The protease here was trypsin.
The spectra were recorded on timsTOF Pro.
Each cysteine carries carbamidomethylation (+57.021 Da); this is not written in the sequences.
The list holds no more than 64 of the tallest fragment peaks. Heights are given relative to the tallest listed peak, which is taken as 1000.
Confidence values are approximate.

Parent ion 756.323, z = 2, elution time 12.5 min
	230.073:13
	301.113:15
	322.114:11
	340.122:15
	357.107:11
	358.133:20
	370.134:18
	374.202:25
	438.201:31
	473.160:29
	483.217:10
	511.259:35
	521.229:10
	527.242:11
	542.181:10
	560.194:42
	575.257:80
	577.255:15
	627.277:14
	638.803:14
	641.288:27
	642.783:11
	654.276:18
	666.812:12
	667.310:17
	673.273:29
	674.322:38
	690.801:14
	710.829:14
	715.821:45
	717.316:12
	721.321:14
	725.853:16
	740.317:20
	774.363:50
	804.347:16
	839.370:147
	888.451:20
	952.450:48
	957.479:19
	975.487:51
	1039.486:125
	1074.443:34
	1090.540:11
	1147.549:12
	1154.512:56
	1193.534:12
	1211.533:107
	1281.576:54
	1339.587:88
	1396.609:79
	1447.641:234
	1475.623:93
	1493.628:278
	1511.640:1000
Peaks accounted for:
  438.201 y4
  575.257 y5 +H
  839.370 y7 +TY
  952.450 y8 +L
  1039.486 y9 +S
  1154.512 y10 +D
  1211.533 y11 +G
  1339.587 y13 +GA
  1396.609 y14 +G
  230.073 b3 +DGG
  301.113 b4 +A
  358.133 b5 +G
  473.160 b6 +D
  560.194 b7 +S
  673.273 b8 +L
  1074.443 b11 +TYH
  374.202 y4-CH4SO
  511.259 y5-CH4SO
  674.322 y6-CH4SO
  888.451 y8-CH4SO
  975.487 y9-CH4SO
  1193.534 y11-H2O
  340.122 b5-H2O
  542.181 b7-H2O
  1511.640 parent
Top candidate: DGGAGDSLTYHSGM(+15.99)K
P(correct): 99%
PTMs: oxidation on M14; Elemental formula: C61H94N18O25S; Matched intensity: 66%; Bond coverage: 10 of 14; Precursor neutral mass: 1510.631 Da